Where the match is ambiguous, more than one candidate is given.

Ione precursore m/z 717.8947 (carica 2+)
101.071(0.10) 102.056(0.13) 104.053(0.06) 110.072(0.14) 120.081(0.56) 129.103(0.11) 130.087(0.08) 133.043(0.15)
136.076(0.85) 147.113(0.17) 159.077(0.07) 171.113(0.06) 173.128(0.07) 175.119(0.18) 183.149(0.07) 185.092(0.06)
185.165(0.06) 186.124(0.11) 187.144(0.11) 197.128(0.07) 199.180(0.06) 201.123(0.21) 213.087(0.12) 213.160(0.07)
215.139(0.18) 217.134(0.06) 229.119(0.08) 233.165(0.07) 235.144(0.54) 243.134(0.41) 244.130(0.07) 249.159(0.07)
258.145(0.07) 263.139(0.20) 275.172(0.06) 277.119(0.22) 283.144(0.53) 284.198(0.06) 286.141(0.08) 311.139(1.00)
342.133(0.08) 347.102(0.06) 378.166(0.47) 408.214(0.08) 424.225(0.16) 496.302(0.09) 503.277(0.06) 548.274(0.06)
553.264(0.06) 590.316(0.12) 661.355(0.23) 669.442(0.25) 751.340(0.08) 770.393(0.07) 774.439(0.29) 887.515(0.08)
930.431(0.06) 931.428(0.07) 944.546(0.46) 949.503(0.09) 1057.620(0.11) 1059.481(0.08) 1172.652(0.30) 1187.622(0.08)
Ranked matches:
- YVDIGILASDLQK: secure
PTMs: none; Mass error: -1.2 ppm; Backbone bonds with an ion: 10 of 12; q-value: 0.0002; Neutral mass: 1433.775 Da; Order not shown by the fragments: Y1-V2, D10-L11
What each peak is: 147.113 is y1, 275.172 is y2, 503.277 is y4, 590.316 is y5, 887.515 is y8, 944.546 is y9, 1057.620 is y10, 1172.652 is y11, 263.139 is b2, 378.166 is b3, 548.274 is b5, 661.355 is b6, 774.439 is b7, 129.103 is y1-H2O, 130.087 is y1-NH3, 258.145 is y2-NH3, 235.144 is a2, 284.198 is int IGI, 286.141 is int DIG, 101.071 is imm(Q), 136.076 is imm(Y)

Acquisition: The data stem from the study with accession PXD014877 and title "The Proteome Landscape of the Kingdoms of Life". Sample conditions: organism: Gallus gallus; fraction: high-pH fraction 7. The digesting enzyme was trypsin. Mass spectrometer Q Exactive, fragmentation HCD.